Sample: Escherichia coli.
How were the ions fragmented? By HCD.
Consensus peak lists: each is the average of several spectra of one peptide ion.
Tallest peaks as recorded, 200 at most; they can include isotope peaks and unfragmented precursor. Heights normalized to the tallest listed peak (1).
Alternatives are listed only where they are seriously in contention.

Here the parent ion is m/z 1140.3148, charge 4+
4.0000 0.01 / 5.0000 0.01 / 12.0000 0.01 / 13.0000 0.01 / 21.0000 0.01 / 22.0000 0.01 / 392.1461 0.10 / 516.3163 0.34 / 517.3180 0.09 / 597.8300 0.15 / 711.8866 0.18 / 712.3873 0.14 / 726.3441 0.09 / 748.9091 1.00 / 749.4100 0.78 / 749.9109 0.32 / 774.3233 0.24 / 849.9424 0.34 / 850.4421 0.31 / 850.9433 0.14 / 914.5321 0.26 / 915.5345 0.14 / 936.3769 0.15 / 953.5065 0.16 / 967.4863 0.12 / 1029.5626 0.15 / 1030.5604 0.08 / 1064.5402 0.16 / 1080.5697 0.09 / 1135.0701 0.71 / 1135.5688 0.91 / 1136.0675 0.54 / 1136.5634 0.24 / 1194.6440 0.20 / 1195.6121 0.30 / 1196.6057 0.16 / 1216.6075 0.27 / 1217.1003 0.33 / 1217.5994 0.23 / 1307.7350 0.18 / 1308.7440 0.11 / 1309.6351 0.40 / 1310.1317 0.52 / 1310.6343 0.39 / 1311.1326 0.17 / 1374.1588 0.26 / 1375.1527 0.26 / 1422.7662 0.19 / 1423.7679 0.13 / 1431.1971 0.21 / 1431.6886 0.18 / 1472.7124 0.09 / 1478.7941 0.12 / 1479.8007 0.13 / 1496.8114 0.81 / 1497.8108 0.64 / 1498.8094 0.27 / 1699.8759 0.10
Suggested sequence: VKPIRDEDGLAIDFEIEGEYPQFGNNDPRVDDLAVDLVER
Certainty: 90%
Next best: nothing close
PTMs: none; Calculated monoisotopic mass: 4557.2300 Da; Matched intensity: 86%; Cleavages seen: 13 of 39
Fragment assignments: {"392.1461": "int. DFE", "516.3163": "y(4)", "517.3180": "y(4) M+1", "597.8300": "b(11)^2", "711.8866": "b(13)^2", "712.3873": "b(13)^2 M+1", "726.3441": "int. PIRDED", "748.9091": "y(13)^2", "749.4100": "y(13)^2 M+1", "749.9109": "y(13)^2 M+2", "849.9424": "b(15)^2", "850.4421": "b(15)^2 M+1", "850.9433": "b(15)^2 M+2", "914.5321": "y(8)", "915.5345": "y(8) M+1", "953.5065": "b(8)", "1029.5626": "y(9)", "1030.5604": "y(9) M+1", "1135.0701": "y(20)^2", "1135.5688": "y(20)^2 M+1", "1136.0675": "y(20)^2 M+2", "1136.5634": "y(20)^2 M+3", "1194.6440": "b(11)", "1216.6075": "y(21)^2", "1217.1003": "y(21)^2 M+1", "1217.5994": "y(21)^2 M+2", "1307.7350": "b(12)", "1308.7440": "b(12) M+1", "1309.6351": "y(23)^2", "1310.1317": "y(23)^2 M+1", "1310.6343": "y(23)^2 M+2", "1311.1326": "y(23)^2 M+3", "1374.1588": "y(24)^2", "1422.7662": "b(13)", "1423.7679": "b(13) M+1", "1478.7941": "y(13)-18", "1479.8007": "y(13)-18 M+1", "1496.8114": "y(13)", "1497.8108": "y(13) M+1", "1498.8094": "y(13) M+2"}